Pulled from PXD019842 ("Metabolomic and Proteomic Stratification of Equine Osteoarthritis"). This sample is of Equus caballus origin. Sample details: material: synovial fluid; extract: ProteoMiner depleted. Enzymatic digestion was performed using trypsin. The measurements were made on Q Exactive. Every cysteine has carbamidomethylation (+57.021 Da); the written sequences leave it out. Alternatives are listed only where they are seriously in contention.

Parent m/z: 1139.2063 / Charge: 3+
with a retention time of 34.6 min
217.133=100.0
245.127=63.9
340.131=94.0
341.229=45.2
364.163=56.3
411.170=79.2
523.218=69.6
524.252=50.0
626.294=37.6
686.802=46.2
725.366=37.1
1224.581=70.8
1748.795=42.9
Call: EPMALQELDSSNGALLPFYDPDTSVVYVCGK - 60%
Fragment annotation: internal PF-CO (217.133) | internal PF (245.127) | b(3)-H2O (340.131) | y(3) (364.163) | b(4)-H2O (411.170) | internal PFYD (523.218) | b(5)-H2O (524.252) | y(5) (626.294) | y(6) (725.366) | y(11) (1224.581)